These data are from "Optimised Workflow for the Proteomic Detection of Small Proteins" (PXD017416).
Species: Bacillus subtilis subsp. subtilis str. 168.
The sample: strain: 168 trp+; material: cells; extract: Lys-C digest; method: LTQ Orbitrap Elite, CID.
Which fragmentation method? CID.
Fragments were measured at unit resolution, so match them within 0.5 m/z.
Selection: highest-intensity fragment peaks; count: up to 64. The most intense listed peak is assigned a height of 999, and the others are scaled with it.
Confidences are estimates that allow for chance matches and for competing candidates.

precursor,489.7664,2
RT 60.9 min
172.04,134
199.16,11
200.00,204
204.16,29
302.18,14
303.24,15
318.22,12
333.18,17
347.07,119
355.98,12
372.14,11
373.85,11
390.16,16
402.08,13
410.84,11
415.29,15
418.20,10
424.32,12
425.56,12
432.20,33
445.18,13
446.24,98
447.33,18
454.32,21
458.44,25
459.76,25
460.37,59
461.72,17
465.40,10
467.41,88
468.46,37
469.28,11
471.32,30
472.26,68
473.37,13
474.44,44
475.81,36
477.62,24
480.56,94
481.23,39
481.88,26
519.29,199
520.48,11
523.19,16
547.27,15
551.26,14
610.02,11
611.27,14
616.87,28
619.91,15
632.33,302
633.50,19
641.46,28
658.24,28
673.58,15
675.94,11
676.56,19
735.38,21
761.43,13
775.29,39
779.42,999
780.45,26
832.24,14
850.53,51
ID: [+57.0215]-AAFLSEVGK
Confidence: 85%
Modified residues: carbamidomethylation on the N-terminus; Molecular formula: C44H71N11O14; Theoretical neutral mass: 977.5182 Da; Share of listed intensity explained: 68%; Protein's organism: Bacillus subtilis; Neutral mass: 977.518 Da
Matched peaks:
y7 779.42
y6 632.33
b2 200.00
y5 519.29
a2 172.04
b3 347.07
p-H2O++ 480.56
b4 460.37
y8 850.53
b7 775.29
y2 204.16
b6-H2O 658.24
y7 isotope 780.45
y6 isotope 633.50
y5 isotope 520.48